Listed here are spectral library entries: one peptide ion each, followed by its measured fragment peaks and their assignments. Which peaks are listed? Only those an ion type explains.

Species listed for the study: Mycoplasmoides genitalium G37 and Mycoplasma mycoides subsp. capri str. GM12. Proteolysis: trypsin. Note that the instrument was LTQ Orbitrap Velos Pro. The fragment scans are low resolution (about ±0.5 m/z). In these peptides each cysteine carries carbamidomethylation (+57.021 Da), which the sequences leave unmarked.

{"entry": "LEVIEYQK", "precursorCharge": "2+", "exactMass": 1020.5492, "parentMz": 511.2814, "peakList": [[215.09, 7.5, "a2"], [243.14, 22.2, "b2"], [342.21, 8.1, "b3"], [455.37, 4.4, "b4"], [567.39, 13.3, "y4"], [584.47, 6.7, "b5"], [680.51, 31.0, "y5"], [779.56, 100.0, "y6"], [875.60, 4.7, "b7"], [908.69, 7.1, "y7"]]}
Assignment confidence: 99%